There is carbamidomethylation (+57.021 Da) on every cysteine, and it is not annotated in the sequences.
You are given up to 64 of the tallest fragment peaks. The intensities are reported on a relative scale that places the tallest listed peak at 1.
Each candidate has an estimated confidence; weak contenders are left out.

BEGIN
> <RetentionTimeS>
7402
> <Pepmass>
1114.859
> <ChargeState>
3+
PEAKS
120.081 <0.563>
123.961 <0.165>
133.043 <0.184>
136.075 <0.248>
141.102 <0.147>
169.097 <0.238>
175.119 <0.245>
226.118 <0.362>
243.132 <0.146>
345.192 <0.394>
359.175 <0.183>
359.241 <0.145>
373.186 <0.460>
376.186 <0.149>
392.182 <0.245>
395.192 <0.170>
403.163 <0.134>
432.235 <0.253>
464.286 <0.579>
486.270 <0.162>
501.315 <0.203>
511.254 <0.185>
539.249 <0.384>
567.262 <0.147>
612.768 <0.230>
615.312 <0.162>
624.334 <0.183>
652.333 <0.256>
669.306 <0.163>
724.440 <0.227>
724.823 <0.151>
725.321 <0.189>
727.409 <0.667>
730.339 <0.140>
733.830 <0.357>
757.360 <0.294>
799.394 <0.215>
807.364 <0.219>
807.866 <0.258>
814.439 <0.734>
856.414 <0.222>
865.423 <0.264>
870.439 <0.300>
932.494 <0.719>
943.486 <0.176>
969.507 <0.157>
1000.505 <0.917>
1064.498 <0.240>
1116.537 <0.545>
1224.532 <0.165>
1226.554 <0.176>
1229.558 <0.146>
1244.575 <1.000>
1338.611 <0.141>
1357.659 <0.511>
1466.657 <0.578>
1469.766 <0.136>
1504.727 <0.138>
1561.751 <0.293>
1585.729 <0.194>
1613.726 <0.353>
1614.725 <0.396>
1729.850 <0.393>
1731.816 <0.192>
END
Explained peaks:
ion	m/z
y1	175.119
y3	359.241
y5	501.315
y7	727.409
y8	814.439
y9	943.486
y10	1000.505
y12	1244.575
y13	1357.659
y14	1504.727
y15	1561.751
y17	1729.850
y17^2	865.423
b3	432.235
b9	1064.498
b10	1224.532
b10^2	612.768
b11^2	669.306
b12	1466.657
b12^2	733.830
b13	1613.726
b13^2	807.364
y12-H2O	1226.554
y17-H2O^2	856.414
b12-H2O^2	724.823
b12-NH3^2	725.321
a13	1585.729
int. PA-CO	141.102
int. PA	169.097
int. PAG	226.118
int. LE	243.132
int. FPAG	373.186
int. CLE	403.163
int. PAGFI	486.270
int. PAGFIE	615.312
Imm-F	120.081
Imm-C(cam)	133.043
Imm-Y	136.075
b13^2 iso1	807.866
b13 iso1	1614.725
Best hit: QFRPPMGSYCLEFPAGFIEDGESPEAAALR
Match probability: 0.99
Elemental formula: C149H220N38O46S2 | Calculated monoisotopic mass: 3341.5485 Da | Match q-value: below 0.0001 | Source protein: ADP-sugar pyrophosphatase (Nudt5, Q9JKX6) | Residues: 81-110 | Measured neutral mass: 3341.555 Da

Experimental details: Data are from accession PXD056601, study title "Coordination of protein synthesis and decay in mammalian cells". Taxonomy: Mus musculus. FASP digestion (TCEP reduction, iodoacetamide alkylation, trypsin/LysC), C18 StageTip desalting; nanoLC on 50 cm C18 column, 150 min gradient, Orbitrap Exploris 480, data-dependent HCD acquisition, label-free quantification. Peptides were generated by digestion with trypsin. Instrument and fragmentation method: Orbitrap Exploris 480, HCD.